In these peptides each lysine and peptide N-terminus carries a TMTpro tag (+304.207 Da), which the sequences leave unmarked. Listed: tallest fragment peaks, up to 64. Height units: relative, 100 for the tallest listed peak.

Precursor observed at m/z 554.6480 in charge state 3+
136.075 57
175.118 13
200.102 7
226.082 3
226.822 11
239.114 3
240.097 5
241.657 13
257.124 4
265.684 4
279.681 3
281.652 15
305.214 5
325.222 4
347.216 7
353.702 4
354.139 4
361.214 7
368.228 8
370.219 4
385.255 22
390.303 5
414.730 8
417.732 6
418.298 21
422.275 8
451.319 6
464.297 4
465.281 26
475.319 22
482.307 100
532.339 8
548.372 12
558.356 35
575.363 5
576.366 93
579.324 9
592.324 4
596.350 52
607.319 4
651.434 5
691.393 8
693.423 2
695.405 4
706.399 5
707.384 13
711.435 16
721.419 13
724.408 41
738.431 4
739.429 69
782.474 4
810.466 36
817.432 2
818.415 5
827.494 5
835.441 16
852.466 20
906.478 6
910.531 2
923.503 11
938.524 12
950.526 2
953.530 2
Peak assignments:
y1+	175.118
y3+	385.255
y4+	482.307
y4++	241.657
y5+	596.350
y6+	724.408
y7+	852.466
y8+	923.503
b1+	418.298
b2+	475.319
b3+	576.366
b4+	739.429
b5+	810.466
b6+	938.524
y3-NH3+	368.228
y4-H2O+	464.297
y4-NH3+	465.281
y5-NH3+	579.324
y6-NH3+	707.384
y7-NH3+	835.441
y8-NH3+	906.478
b3-H2O+	558.356
b4-H2O+	721.419
a1+	390.303
a3+	548.372
a4+	711.435
a5+	782.474
a6+	910.531
int AQ	200.102
int QQ	257.124
Imm-Y	136.075
intact tag	305.214
Plausible peptides:
1. LGTYAQQNPPIR | 99%
PTMs: only the fixed ones
Elemental formula: C68[13C]7H121N19[15N]2O21
Bond coverage: 10 of 11
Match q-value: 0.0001
Measured neutral mass: 1660.922 Da

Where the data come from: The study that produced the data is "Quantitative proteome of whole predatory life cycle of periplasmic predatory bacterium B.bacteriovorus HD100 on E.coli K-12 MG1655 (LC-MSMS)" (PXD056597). The sample originates from Bdellovibrio bacteriovorus HD100. Sample details: strain: HD100 and K-12 MG1655; material: cell pellet; genotype: wild type; medium: Ca/HEPES buffer. The digestion used trypsin. The peptides were measured on Orbitrap Fusion Lumos.